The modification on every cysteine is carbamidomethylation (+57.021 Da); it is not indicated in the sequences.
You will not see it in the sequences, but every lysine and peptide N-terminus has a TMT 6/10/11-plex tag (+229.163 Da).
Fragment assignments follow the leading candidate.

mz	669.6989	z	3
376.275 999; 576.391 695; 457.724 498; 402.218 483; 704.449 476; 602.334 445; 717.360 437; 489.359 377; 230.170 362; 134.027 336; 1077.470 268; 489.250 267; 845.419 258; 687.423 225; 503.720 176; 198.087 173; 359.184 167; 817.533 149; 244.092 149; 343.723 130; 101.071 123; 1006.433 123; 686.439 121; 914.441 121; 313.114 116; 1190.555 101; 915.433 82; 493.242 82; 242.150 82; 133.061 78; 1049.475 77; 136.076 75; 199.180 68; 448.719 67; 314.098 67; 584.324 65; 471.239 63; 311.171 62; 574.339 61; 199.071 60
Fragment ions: 376.275 (y1), 489.359 (y2), 576.391 (y3), 704.449 (y4), 817.533 (y5), 402.218 (b2), 489.250 (b3), 602.334 (b4), 717.360 (b5), 1006.433 (b7), 1077.470 (b8), 1190.555 (b9), 686.439 (y4-H2O), 687.423 (y4-NH3), 343.723 (y4-H2O^2), 471.239 (b3-H2O), 584.324 (b4-H2O), 574.339 (a4), 1049.475 (a8), 242.150 (int(IQ)), 101.071 (immonium Q), 230.170 (cleaved tag)
Peptide: GDSIDQ[Deamidated]CALIQSIK
Confidence in the match: secure, 98%
Close rivals: none
Molecular formula: C80[13C]8H149N19[15N]2O29S
Precursor error: -0.6 ppm
Intensity explained: 70%
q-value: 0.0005
Organism: Homo sapiens
Measured neutral mass: 2006.075 Da
Stretches of unproven order: G1-D2, Q6-C7

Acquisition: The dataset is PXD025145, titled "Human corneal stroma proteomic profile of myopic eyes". Material from Homo sapiens was analysed. The sample: run type: fraction series; material: corneal stroma tissue (surgical lenticule); clinical group: myopia; tmt channels: low myopia (3 pools) and high myopia (3 pools); fraction: fraction 5. Proteins were proteolysed with trypsin. Instrument: Q Exactive; fragmentation: HCD.